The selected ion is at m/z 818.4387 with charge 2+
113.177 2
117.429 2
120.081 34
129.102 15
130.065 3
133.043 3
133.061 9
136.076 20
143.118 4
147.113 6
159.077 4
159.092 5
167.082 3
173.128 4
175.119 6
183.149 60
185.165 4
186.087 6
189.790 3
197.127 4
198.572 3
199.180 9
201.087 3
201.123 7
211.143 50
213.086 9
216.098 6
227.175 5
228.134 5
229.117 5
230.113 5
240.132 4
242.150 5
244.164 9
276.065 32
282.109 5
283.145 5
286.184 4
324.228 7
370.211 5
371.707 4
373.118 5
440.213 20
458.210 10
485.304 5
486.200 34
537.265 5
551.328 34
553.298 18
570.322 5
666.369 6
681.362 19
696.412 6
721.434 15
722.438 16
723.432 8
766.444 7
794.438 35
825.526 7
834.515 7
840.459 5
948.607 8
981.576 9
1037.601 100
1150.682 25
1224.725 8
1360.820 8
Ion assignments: 147.113: y_1, 244.164: y_2, 485.304: y_4, 825.526: y_7, 1037.601: y_9, 1150.682: y_10, 1360.820: y_12, 276.065: b_2, 373.118: b_3, 486.200: b_4, 129.102: y_1-H2O, 458.210: a_4, 324.228: int(PII), 370.211: int(QLQ), 440.213: int(PDVQ), 553.298: int(PDVQL), 133.043: C(cam) immonium
Suggested sequence: DC[Carbamidomethyl]PIIPDVQLQLPK - near certain, 99%
Theoretical neutral mass: 1634.8702 Da
Precursor error: -4.5 ppm
Intensity explained: 38%
Bond coverage: 8 of 13
Stretches of unproven order: D1-C2, P6-D7, V8-L10, Q11-L12

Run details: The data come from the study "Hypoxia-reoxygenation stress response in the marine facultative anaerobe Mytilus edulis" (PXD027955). Species sampled: Mytilus edulis. Peptides were produced with trypsin as the protease. Which instrument? Q Exactive.